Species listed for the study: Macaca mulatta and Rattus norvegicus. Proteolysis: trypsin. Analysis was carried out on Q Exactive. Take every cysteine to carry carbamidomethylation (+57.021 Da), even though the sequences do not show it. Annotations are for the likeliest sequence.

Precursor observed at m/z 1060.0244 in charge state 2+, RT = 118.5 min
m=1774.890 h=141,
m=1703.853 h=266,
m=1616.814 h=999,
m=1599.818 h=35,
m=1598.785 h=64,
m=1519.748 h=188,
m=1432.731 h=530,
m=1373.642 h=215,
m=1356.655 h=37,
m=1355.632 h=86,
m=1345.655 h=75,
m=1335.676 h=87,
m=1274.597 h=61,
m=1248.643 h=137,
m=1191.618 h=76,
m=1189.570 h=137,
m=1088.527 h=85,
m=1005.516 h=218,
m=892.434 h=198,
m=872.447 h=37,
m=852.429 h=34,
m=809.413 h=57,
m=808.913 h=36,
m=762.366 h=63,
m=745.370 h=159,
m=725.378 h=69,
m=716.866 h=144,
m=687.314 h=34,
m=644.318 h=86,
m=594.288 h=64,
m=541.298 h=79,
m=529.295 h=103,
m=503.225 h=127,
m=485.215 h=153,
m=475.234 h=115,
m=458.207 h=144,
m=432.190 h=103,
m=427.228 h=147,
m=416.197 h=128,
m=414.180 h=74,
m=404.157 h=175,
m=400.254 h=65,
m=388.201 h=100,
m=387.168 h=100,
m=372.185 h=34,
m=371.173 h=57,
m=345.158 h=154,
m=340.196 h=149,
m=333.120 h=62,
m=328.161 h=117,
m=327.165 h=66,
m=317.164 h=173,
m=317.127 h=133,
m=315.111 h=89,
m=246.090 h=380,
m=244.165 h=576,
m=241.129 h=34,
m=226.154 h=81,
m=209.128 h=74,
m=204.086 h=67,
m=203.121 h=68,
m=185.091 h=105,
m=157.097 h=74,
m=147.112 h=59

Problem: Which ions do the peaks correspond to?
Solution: 147.112 y1, 157.097 int. GV, 185.091 int. SP, 226.154 y2-H2O, 244.165 y2, 246.090 b3, 317.164 a4, 345.158 b4, 388.201 a5, 400.254 y4, 416.197 b5, 475.234 a6, 485.215 b6-H2O, 503.225 b6, 529.295 y5, 541.298 int. PSGSVL, 644.318 y6, 687.314 b8, 716.866 y14^2, 745.370 y7, 808.913 y16^2, 809.413 y16^2+i, 852.429 y17^2, 892.434 y8, 1005.516 y9, 1191.618 y11, 1248.643 y12, 1335.676 y13, 1356.655 b15-H2O, 1432.731 y14, 1519.748 y15, 1598.785 y16-H2O, 1616.814 y16, 1703.853 y17, 1774.890 y18

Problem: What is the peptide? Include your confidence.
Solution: GGMVASPSPSGSVLFTDEGVPK [99%]

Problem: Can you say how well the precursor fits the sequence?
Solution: The computed m/z is 1060.0224; the error is therefore +1.9 ppm.

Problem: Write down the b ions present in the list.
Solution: b3, b4, b5, b6 and b8.

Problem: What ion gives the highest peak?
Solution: The annotation at m/z 1616.814 is y16, which stands for the last 16 residues (PSPSGSVLFTDEGVPK), charge 1+.

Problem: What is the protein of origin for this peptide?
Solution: NADH dehydrogenase [ubiquinone] flavoprotein 3, mitochondrial isoform a (NDUFV3, H9FUU3, Macaca mulatta), residues 93 to 114 (other genes whose proteins hold it: 1).